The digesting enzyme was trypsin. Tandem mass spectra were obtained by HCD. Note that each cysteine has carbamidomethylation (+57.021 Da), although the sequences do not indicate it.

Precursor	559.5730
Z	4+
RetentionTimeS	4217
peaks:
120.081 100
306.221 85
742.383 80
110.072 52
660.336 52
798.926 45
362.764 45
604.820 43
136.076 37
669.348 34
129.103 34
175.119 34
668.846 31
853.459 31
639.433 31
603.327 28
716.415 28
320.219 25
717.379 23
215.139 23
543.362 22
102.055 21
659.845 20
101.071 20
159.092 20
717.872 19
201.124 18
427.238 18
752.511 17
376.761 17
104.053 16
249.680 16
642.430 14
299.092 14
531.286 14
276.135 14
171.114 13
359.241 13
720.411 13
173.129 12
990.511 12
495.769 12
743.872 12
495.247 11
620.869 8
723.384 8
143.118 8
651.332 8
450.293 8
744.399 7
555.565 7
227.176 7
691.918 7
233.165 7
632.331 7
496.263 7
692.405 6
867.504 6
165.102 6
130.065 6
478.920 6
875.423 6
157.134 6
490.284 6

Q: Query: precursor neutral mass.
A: The neutral mass is 2234.263 Da, from (m/z − 1.00728) × 4.

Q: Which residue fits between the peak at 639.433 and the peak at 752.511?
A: Gap: 113.078 | Match: leucine or isoleucine (L/I) | Residue mass: 113.084

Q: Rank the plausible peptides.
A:
1. KRQLLLFQFAHHLELWR | firm

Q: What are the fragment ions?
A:
ion	m/z
Imm-Q	101.07
Imm-E	102.06
Imm-H	110.07
Imm-F	120.08
Imm-W	159.09
y1	175.12
internal-LL	227.18
internal-FQ	276.14
b5++	320.22
b6++	376.76
y6++	427.24
b7++	450.29
y7++	495.77
y8++	531.29
y4	603.33
y9++	604.82
b5	639.43
y10-H2O++	659.85
y10-NH3++	660.34
y10++	668.85
y10++ isotope	669.35
b11++	691.92
y5	716.42
y11++	742.38
b6	752.51
y12++	798.93
y6	853.46

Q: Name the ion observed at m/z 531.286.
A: Ion: y8++. m/z: 531.286. Corresponds to the last 8 residues (AHHLELWR), charge 2+.

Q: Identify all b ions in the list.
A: b5, b6, b7 and b11.